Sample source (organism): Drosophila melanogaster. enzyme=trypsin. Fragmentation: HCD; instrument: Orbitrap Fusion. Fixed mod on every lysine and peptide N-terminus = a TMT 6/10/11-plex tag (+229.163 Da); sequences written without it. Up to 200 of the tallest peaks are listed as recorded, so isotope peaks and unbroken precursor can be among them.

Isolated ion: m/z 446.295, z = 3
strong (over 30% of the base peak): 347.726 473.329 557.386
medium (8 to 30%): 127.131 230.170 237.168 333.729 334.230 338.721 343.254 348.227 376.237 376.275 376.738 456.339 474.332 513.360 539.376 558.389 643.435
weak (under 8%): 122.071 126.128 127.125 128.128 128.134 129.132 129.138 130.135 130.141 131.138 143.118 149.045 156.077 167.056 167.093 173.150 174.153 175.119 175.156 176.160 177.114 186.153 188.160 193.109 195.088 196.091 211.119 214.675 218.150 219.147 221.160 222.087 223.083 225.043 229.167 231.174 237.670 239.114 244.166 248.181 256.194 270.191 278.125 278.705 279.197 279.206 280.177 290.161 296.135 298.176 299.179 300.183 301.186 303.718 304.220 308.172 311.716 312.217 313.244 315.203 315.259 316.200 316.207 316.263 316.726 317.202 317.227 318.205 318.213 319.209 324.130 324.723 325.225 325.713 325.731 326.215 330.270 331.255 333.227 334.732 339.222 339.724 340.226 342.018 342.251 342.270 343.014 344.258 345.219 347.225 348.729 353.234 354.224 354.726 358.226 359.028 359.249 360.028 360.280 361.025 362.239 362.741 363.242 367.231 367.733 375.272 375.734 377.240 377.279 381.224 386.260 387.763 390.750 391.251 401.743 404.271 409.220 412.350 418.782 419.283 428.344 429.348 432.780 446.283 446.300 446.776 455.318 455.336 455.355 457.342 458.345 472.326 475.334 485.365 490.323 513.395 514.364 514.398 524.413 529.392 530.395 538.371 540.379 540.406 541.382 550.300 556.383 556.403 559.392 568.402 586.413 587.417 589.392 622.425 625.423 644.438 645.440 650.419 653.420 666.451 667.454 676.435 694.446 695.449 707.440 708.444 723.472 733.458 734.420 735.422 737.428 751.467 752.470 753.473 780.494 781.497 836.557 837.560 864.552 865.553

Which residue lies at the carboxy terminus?
Lysine [K].

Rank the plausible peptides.
IITHGLPK
Estimated probability: 99%

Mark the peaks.
126.128 is tag reporter; 127.125 is tag reporter; 127.131 is tag reporter; 128.128 is tag reporter; 128.134 is tag reporter; 129.132 is tag reporter; 129.138 is tag reporter; 130.135 is tag reporter; 130.141 is tag reporter; 131.138 is tag reporter; 167.093 is int HG-CO; 195.088 is int HG; 196.091 is int HG isotope; 211.119 is int TH-CO; 230.170 is whole tag; 231.174 is whole tag isotope; 237.168 is y2++; 237.670 is y2++ isotope; 239.114 is int TH; 278.125 is int THG-H2O; 296.135 is int THG; 308.172 is int HGL; 315.259 is a1; 316.263 is a1 isotope; 338.721 is b4-H2O++; 339.222 is b4-H2O++ isotope; 339.724 is b4-H2O++ 2nd isotope; 343.254 is b1; 344.258 is b1 isotope; 347.726 is b4++; 348.227 is b4++ isotope; 348.729 is b4++ 2nd isotope; 359.249 is y1-NH3; 367.231 is b5-H2O++; 367.733 is b5-H2O++ isotope; 376.237 is b5++; 376.275 is y1; 376.738 is b5++ isotope; 377.240 is b5++ 2nd isotope; 377.279 is y1 isotope; 390.750 is y5++; 391.251 is y5++ isotope; 409.220 is int ITHG; 428.344 is a2; 429.348 is a2 isotope; 432.780 is b6++; 455.318 is y2-H2O; 456.339 is b2; 457.342 is b2 isotope; 458.345 is b2 2nd isotope; 473.329 is y2; 474.332 is y2 isotope; 475.334 is y2 2nd isotope; 529.392 is a3; 530.395 is a3 isotope; 539.376 is b3-H2O; 540.379 is b3-H2O isotope; 541.382 is b3-H2O 2nd isotope; 557.386 is b3; 558.389 is b3 isotope; 559.392 is b3 2nd isotope; 568.402 is y3-H2O; 586.413 is y3; 587.417 is y3 isotope; 625.423 is y4-H2O; 643.435 is y4; 644.438 is y4 isotope; 645.440 is y4 2nd isotope; 666.451 is a4; 667.454 is a4 isotope; 676.435 is b4-H2O; 694.446 is b4; 695.449 is b4 isotope; 723.472 is a5; 733.458 is b5-H2O; 751.467 is b5; 752.470 is b5 isotope; 753.473 is b5 2nd isotope; 780.494 is y5; 781.497 is y5 isotope; 836.557 is a6; 837.560 is a6 isotope; 864.552 is b6; 865.553 is b6 isotope

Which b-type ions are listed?
b1, b2, b3, b4, b5 and b6.